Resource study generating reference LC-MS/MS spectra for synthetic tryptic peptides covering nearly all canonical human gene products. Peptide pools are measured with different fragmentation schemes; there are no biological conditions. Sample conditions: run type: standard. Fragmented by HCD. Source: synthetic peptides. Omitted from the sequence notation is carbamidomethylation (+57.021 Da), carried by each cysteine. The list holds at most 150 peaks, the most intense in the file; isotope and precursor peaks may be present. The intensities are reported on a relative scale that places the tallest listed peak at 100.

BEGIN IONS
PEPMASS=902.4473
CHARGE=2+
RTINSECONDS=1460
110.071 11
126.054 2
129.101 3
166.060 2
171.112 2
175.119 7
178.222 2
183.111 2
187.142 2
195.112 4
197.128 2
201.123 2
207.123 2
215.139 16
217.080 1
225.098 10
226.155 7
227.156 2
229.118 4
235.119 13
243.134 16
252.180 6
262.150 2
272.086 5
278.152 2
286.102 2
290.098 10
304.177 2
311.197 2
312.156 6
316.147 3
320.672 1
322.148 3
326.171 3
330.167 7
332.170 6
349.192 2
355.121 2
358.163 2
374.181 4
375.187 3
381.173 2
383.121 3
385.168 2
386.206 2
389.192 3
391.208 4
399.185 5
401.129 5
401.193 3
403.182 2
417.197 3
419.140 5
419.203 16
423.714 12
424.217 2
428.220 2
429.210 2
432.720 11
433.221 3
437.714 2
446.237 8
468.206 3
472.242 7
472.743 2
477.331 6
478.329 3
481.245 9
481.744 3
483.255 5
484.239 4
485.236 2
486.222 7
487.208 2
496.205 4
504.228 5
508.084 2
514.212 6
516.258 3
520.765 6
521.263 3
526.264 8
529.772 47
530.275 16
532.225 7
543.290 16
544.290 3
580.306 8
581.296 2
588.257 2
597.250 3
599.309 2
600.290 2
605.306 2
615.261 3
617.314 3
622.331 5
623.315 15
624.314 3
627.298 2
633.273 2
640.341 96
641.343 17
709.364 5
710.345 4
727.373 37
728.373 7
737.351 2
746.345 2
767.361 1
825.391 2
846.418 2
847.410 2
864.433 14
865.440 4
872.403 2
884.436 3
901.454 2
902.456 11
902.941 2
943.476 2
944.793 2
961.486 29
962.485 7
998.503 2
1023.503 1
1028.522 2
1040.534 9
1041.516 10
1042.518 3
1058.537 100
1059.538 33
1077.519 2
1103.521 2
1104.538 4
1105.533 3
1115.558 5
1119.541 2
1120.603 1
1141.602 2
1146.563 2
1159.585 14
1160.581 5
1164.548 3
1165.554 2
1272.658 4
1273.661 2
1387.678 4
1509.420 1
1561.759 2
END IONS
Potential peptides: {"LESSDLTPPHSPPPSSR": 0.99}
Modifications: none; Chemical formula: C77H122N22O28; Calculated monoisotopic mass: 1802.8799 Da; Precursor error: +0.1 ppm; Matched intensity: 79%; Stretches of unproven order: L1-E2, P14-S15
Fragment assignments:
- y1, 175.119
- y2, 262.150
- y4, 446.237
- y5, 543.290
- y6, 640.341
- y7, 727.373
- y8, 864.433
- y8++, 432.720
- y9, 961.486
- y9++, 481.245
- y10, 1058.537
- y10++, 529.772
- y11, 1159.585
- y12, 1272.658
- y15, 1561.759
- b2, 243.134
- b3, 330.167
- b4, 417.197
- b5, 532.225
- b10, 1077.519
- b11, 1164.548
- y4-H2O, 428.220
- y4-NH3, 429.210
- y5-NH3, 526.264
- y6-H2O, 622.331
- y6-NH3, 623.315
- y7-H2O, 709.364
- y7-NH3, 710.345
- y8-H2O, 846.418
- y8-NH3, 847.410
- y8-H2O++, 423.714
- y9-H2O, 943.476
- y9-H2O++, 472.242
- y10-H2O, 1040.534
- y10-NH3, 1041.516
- y10-H2O++, 520.765
- b3-H2O, 312.156
- b4-H2O, 399.185
- b5-H2O, 514.212
- b6-H2O, 627.298
- b8-H2O, 825.391
- a2, 215.139
- a5, 504.228
- internal PP, 195.112
- internal DL-CO, 201.123
- internal PH-CO, 207.123
- internal ES, 217.080
- internal HS, 225.098
- internal DL, 229.118
- internal PH, 235.119
- internal SSD-H2O, 272.086
- internal SSD, 290.098
- internal SDL, 316.147
- internal PHS, 322.148
- internal PPH, 332.170
- internal SSDL, 403.182
- internal ESSD, 419.140
- internal PPHS, 419.203
- internal TPPH, 433.221
- internal PPHSP, 516.258
- imm(H), 110.071
- y8-H2O++ isotope, 424.217
- y9-H2O++ isotope, 472.743
- y9++ isotope, 481.744
- y10-H2O++ isotope, 521.263
- y10++ isotope, 530.275
- y5 isotope, 544.290
- y6-NH3 isotope, 624.314
- y6 isotope, 641.343
- y7 isotope, 728.373
- y8 isotope, 865.440
- y9 isotope, 962.485
- y10-NH3 isotope, 1042.518
- y10 isotope, 1059.538
- y11 isotope, 1160.581
- b11 isotope, 1165.554
- y12 isotope, 1273.661